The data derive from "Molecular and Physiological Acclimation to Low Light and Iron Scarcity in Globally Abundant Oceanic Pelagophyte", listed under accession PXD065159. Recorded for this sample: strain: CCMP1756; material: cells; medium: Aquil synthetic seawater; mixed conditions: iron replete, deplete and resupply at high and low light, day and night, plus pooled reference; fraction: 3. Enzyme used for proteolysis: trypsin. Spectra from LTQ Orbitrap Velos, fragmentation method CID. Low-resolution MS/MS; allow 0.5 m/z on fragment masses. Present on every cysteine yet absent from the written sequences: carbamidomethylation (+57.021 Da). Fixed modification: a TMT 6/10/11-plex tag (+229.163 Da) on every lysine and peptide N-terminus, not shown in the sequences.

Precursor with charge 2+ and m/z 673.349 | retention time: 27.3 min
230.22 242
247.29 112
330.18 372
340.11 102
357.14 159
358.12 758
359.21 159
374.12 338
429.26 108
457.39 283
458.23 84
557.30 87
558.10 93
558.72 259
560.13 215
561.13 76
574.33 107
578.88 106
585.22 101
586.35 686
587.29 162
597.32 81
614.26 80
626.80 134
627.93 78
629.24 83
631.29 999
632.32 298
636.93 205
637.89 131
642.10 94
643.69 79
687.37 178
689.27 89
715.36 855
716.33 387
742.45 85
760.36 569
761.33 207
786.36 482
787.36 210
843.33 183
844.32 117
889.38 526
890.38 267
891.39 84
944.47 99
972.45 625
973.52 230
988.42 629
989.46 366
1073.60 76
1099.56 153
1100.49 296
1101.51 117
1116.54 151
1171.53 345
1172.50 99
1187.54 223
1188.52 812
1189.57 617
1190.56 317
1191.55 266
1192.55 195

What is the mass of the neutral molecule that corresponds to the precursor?
Computed: 1344.683 Da. Method: (m/z − 1.00728) × 2.

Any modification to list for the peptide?
Negative.

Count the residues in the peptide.
Length: 10 residues.

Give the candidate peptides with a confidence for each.
#1 QVEEAGEQAR (prob. 99%)

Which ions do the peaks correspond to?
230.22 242 ?
247.29 112 ?
330.18 372 a1
340.11 102 ?
357.14 159 y3-NH3
358.12 758 b1
359.21 159 b1 isotope
374.12 338 y3
429.26 108 a2
457.39 283 b2
458.23 84 b2 isotope
557.30 87 ?
558.10 93 ?
558.72 259 ?
560.13 215 y5
561.13 76 y5 isotope
574.33 107 ?
578.88 106 ?
585.22 101 ?
586.35 686 b3
587.29 162 b3 isotope
597.32 81 ?
614.26 80 y6-NH3
626.80 134 ?
627.93 78 ?
629.24 83 ?
631.29 999 y6
632.32 298 y6 isotope
636.93 205 ?
637.89 131 ?
642.10 94 ?
643.69 79 ?
687.37 178 a4
689.27 89 ?
715.36 855 b4
716.33 387 b4 isotope
742.45 85 ?
760.36 569 y7
761.33 207 y7 isotope
786.36 482 b5
787.36 210 b5 isotope
843.33 183 b6
844.32 117 b6 isotope
889.38 526 y8
890.38 267 y8 isotope
891.39 84 ?
944.47 99 a7
972.45 625 b7
973.52 230 b7 isotope
988.42 629 y9
989.46 366 y9 isotope
1073.60 76 ?
1099.56 153 ?
1100.49 296 b8
1101.51 117 b8 isotope
1116.54 151 ?
1171.53 345 b9
1172.50 99 b9 isotope
1187.54 223 ?
1188.52 812 ?
1189.57 617 ?
1190.56 317 ?
1191.55 266 ?
1192.55 195 ?

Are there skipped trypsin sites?
Zero.